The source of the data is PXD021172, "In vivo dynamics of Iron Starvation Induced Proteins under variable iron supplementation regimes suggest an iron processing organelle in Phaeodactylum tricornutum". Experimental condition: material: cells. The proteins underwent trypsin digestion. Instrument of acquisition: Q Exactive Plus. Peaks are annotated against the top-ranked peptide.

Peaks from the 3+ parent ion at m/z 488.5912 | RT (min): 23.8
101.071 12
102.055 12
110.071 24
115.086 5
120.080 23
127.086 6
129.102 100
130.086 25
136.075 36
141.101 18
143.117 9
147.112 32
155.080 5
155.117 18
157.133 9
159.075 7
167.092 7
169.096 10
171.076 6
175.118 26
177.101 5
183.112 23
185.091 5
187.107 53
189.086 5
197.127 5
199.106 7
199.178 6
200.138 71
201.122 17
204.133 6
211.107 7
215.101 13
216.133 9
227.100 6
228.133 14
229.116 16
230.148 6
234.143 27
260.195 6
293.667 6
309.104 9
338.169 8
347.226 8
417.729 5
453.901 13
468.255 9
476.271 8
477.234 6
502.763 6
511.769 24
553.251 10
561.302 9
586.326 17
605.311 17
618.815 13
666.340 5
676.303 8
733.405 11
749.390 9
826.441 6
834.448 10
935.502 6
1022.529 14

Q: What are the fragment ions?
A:
147.112: y1
234.143: y2
347.226: y3
476.271: y4
605.311: y5
733.405: y6
834.448: y7
417.729: y7^2
935.502: y8
468.255: y8^2
1022.529: y9
511.769: y9^2
561.302: y10^2
618.815: y11^2
228.133: b2
129.102: y1-H2O
130.086: y1-NH3
216.133: y2-H2O
502.763: y9-H2O^2
211.107: b2-NH3
200.138: a2
102.055: immonium E

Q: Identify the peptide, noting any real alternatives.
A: NLDVSTTKEEISK
Assignment confidence: 99%

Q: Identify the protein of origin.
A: RRM domain-containing protein (PHATRDRAFT_42754, B7FPE9), residues 626 to 638.

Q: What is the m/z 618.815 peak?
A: m/z 618.815 is labelled y11^2, which refers to the last 11 residues (DVSTTKEEISK), charge 2+.

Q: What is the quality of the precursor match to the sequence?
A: Expected m/z 488.5911; deviation +0.2 ppm.

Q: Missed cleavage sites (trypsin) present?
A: n = 1; after K8.